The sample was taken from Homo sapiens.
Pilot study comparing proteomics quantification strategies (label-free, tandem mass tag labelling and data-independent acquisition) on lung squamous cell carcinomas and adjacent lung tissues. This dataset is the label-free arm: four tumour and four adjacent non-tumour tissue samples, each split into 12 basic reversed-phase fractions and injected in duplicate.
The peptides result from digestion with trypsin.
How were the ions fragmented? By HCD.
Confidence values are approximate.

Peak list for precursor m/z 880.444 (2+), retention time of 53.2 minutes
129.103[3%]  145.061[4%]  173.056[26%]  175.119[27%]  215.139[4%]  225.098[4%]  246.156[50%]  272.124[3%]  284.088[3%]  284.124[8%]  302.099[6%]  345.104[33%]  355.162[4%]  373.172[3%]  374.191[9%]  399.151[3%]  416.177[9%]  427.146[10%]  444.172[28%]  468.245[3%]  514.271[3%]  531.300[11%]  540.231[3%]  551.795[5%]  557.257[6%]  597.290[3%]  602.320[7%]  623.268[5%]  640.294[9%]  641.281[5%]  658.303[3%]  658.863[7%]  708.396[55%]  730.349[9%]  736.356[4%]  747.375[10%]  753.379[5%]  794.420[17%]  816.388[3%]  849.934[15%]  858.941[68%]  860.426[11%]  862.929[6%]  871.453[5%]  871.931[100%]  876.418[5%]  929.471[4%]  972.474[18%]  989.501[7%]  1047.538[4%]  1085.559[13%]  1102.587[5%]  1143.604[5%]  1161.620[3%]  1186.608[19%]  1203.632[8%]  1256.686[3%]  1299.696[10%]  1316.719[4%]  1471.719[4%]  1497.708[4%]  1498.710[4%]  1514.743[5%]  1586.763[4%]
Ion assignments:
m/z 175.119: y1 +R
m/z 246.156: y2 +A
m/z 531.300: y4 +RE
m/z 747.375: y6 +SE
m/z 876.418: y7 +E
m/z 989.501: y8 +L
m/z 1102.587: y9 +L
m/z 551.795: y9^2+
m/z 1203.632: y10 +T
m/z 602.320: y10^2+
m/z 1316.719: y11 +L
m/z 658.863: y11^2+
m/z 708.396: y12^2+ +V
m/z 794.420: y14^2+ +GD
m/z 173.056: b1 +[Carbamyl]-E
m/z 345.104: b3 +GD
m/z 444.172: b4 +V
m/z 557.257: b5 +L
m/z 658.303: b6 +T
m/z 1514.743: b13
m/z 514.271: y4-17
m/z 730.349: y6-17
m/z 972.474: y8-17
m/z 1085.559: y9-17
m/z 1186.608: y10-17
m/z 1299.696: y11-17
m/z 640.294: b6-18
m/z 753.379: b7-18
m/z 1497.708: b13-17
m/z 145.061: a1
m/z 416.177: a4
m/z 871.931: p-17^2+
m/z 215.139: internal-LT
m/z 272.124: internal-GDV
m/z 1498.710: b13-17 13C
Ranking: {"[Carbamyl]-EGDVLTLLESEREAR": "99%"}
Modifications: carbamylation on the N-terminus
Molecular formula: C72H122N22O29
Intensity explained: 72%
Cleavages seen: 11 of 14
Source protein: Small ribosomal subunit protein eS28 (RPS28, P62857)
Residues: 52-66
Taxon: Homo sapiens
Observed mass: 1758.873 Da
Stretches of unproven order: G2-D3, S10-E11, R12-E13